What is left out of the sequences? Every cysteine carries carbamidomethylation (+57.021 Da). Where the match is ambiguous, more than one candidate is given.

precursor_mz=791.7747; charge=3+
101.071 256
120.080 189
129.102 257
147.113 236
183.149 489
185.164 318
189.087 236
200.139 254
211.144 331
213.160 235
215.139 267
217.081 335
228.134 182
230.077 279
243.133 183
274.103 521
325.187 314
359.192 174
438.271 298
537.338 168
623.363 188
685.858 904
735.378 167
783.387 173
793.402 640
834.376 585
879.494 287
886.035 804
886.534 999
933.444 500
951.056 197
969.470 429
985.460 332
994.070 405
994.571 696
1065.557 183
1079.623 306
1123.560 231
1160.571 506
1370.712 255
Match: SEGLSEPLLDQLLVQKPLTHR, probability 0.90
PTMs: none | Chemical formula: C105H177N29O33 | Intensity explained: 31% | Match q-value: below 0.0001 | Order taken from the database: S1-E2, S5-E6, P7-K16, P17-R21
Fragment ions:
101.071  Q immonium
189.087  a2
217.081  b2
274.103  b3
623.363  y5
886.035  y15++
886.534  y15++ isotope
994.070  y17++
994.571  y17++ isotope
Another precursor seems to contribute: LVPINLVADICGNGK/2 at m/z 791.94, with y1 147.113, b2 213.160, b5 537.338, y8 834.376, y9 933.444, y11 1160.571, y13 1370.712

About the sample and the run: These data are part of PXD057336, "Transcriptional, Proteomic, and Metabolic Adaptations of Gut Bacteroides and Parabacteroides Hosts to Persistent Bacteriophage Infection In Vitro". The digest was prepared with trypsin. How were the spectra acquired? On Orbitrap Exploris 480, using HCD.